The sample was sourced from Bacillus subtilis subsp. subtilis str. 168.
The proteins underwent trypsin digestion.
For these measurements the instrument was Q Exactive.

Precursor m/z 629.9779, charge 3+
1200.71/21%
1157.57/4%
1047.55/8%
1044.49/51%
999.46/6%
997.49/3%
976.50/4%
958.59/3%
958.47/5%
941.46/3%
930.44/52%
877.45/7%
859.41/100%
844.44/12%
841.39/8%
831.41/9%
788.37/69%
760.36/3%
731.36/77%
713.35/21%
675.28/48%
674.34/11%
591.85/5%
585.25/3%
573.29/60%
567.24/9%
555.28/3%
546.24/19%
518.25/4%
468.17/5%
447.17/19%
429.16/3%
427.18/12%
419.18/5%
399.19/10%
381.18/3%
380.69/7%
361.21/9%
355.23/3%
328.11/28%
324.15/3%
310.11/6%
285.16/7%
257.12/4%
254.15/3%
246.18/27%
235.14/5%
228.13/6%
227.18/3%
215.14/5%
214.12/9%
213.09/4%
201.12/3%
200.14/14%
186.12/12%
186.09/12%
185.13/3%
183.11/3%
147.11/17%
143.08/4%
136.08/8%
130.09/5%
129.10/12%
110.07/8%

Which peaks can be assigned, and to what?
| m/z | ion |
|---|---|
| 147.11 | y1 |
| 246.18 | y2 |
| 361.21 | y3 |
| 573.29 | y5 |
| 674.34 | y6 |
| 731.36 | y7 |
| 844.44 | y8 |
| 310.11 | b3 |
| 447.17 | b4 |
| 546.24 | b5 |
| 675.28 | b6 |
| 788.37 | b7 |
| 859.41 | b8 |
| 930.44 | b9 |
| 1044.49 | b10 |
| 1157.57 | b11 |
| 129.10 | y1-H2O |
| 130.09 | y1-NH3 |
| 555.28 | y5-H2O |
| 713.35 | y7-H2O |
| 941.46 | y9-NH3 |
| 429.16 | b4-H2O |
| 841.39 | b8-H2O |
| 419.18 | a4 |
| 518.25 | a5 |
| 831.41 | a8 |
| 143.08 | internal AA |
| 185.13 | internal LA |
| 186.09 | internal AN |
| 200.14 | internal NI-CO |
| 213.09 | internal PD |
| 228.13 | internal NI |
| 257.12 | internal AAN |
| 285.16 | internal NIG |
| 328.11 | internal PDD |
| 427.18 | internal PDDV |
| 110.07 | immonium H |

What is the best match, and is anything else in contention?
DGHHVELAANIGTPDDVK
How sure: very high